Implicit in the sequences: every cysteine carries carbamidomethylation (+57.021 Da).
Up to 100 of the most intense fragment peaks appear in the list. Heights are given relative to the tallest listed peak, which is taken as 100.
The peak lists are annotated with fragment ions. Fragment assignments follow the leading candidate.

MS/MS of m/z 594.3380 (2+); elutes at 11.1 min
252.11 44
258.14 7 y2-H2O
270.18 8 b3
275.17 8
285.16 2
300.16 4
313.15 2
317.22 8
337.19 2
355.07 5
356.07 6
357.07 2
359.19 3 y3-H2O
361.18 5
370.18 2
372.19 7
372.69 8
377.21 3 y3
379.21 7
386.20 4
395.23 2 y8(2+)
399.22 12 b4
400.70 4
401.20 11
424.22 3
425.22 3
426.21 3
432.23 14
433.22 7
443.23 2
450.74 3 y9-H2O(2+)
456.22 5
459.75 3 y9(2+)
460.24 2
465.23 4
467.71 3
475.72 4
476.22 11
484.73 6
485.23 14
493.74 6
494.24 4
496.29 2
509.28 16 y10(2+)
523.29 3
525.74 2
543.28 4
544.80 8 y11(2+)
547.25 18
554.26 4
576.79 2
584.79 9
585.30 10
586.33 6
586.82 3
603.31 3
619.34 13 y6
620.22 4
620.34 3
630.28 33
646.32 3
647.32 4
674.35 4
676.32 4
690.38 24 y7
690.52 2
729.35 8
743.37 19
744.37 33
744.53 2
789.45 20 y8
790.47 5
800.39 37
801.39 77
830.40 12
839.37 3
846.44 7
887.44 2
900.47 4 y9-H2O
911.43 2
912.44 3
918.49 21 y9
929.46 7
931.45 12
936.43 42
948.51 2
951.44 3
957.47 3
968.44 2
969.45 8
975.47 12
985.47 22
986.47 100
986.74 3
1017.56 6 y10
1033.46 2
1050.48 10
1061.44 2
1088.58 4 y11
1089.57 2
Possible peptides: {"VAVEVAGGKTEK": "high, 90%"}
PTMs: none | Backbone bonds with an ion: 7 of 11 | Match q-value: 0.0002

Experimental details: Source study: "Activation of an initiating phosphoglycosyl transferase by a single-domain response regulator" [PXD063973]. organism=Myxococcus xanthus DK 1622. Sample conditions: strain: DK1622 background; material: cells. Peptides were produced with trypsin as the protease. Instrument: Orbitrap Exploris 480; fragmentation: HCD.